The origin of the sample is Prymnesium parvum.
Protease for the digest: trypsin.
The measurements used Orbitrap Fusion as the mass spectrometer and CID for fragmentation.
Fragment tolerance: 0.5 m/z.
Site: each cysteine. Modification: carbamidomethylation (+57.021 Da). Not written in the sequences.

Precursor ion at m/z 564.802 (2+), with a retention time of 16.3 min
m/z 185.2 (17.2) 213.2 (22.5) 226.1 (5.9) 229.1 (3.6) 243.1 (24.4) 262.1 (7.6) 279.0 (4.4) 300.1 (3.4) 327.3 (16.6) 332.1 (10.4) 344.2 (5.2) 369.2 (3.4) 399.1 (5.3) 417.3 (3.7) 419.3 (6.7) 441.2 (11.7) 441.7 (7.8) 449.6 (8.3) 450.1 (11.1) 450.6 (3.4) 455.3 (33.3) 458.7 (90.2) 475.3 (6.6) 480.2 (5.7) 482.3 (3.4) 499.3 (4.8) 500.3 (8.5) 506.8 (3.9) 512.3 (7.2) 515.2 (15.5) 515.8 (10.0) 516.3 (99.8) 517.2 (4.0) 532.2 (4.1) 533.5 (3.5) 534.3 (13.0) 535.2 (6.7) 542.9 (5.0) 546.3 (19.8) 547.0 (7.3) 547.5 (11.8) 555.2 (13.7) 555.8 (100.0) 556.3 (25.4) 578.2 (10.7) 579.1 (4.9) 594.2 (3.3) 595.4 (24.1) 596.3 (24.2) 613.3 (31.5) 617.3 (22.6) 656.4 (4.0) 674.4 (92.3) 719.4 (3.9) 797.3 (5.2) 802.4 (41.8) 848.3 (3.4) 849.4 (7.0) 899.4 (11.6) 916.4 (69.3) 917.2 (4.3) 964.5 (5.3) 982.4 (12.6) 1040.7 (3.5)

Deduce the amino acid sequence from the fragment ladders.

Precursor record: m/z 564.802 | charge 2+ | neutral mass 1127.589 Da.

Reading from the C-terminal end, the y series starts at water plus a proton (19.018):
y ion 332.1: +313.1 = an open gap
y ion 419.3: +87.2 = S
y ion 516.3: +97.0 = P
y ion 617.3: +101.0 = T
y ion 674.4: +57.1 = G
y ion 802.4: +128.0 = K/Q
y ion 916.4: +114.0 = N
What is left from the last y ion to MH+: 212.2 = a gap that fits D + P, or L/I + V (order open)

b series read N-terminus first; origin at a proton (1.007):
b2 213.2: +212.2 = a gap that fits D + P, or L/I + V (order open)
b3 327.3: +114.1 = N
b4 455.3: +128.0 = K/Q
b5 512.3: +57.0 = G
b6 613.3: +101.0 = T
b8 797.3: +184.0 = a gap that fits A + L/I, or P + S (order open)
b10 982.4: +185.1 = a gap that fits A + N, or G + K/Q (order open)
Subtracting water and the last b ion from MH+: 128.2 = K/Q

These singly charged ions give only part of the sequence: [212.2]N(K/Q)GTPS[185.1](K/Q).

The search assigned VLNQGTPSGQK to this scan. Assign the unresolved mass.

- VL: calculated 212.152, observed 212.2
- GQ: calculated 185.080, observed 185.1
Calculated mass 1127.593 Da; observed 1127.589 Da.

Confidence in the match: secure, 99%
Explained peaks:
mz,ion
185.2,a2
213.2,b2
327.3,b3
332.1,y3
419.3,y4
455.3,b4
458.7,y9++
499.3,y5-NH3
512.3,b5
515.2,y10++
516.3,y5
517.2,y5 isotope
555.8,p-H2O++
595.4,b6-H2O
596.3,b6-NH3
613.3,b6
617.3,y6
656.4,y7-H2O
674.4,y7
797.3,b8
802.4,y8
899.4,y9-NH3
916.4,y9
964.5,b10-H2O
982.4,b10